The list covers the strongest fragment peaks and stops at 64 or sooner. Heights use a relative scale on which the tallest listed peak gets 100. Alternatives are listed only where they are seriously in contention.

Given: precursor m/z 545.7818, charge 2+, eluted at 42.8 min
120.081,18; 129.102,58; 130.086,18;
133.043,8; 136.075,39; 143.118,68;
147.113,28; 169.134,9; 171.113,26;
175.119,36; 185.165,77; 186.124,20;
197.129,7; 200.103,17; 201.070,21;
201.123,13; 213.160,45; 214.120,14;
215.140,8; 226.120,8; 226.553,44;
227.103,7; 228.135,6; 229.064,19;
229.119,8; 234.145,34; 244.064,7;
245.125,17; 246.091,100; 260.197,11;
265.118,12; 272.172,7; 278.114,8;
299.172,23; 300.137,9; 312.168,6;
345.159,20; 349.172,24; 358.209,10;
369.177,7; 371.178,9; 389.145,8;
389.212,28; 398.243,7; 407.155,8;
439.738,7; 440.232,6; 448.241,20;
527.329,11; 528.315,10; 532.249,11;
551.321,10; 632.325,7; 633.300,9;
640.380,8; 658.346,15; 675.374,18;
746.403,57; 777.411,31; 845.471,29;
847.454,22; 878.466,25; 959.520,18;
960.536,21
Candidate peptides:
  MNVAQVVDSK (0.99)
Molecular formula: C45H79N13O16S | Error: +0.2 ppm | Backbone bonds with an ion: 8 of 9 | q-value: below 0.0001 | From protein: Methyl-accepting chemotaxis protein (Ferpe_1352, H9UD36) | Measured neutral mass: 1089.549 Da
Explained peaks:
  129.102 y1-18
  130.086 y1-17
  147.113 y1
  229.064 b2-17
  234.145 y2
  246.091 b2
  299.172 int VAQ
  345.159 b3
  349.172 y3
  398.243 int VAQV
  448.241 y4
  658.346 y6-17
  675.374 y6
  746.403 y7
  845.471 y8
  959.520 y9

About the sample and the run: The sample was obtained from Fervidobacterium pennivorans DSM 9078. The study asks which enzymes the thermophilic anaerobe Fervidobacterium pennivorans DSM 9078 uses to degrade chicken feather keratin. Cells were grown with feather or glucose as the sole carbon source, and both the cellular proteome and the exoproteome were analysed by label-free shotgun proteomics. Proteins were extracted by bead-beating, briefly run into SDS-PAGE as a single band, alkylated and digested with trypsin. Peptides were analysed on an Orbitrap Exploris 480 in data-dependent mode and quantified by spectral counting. Digested with trypsin. Spectra from Orbitrap Exploris 480.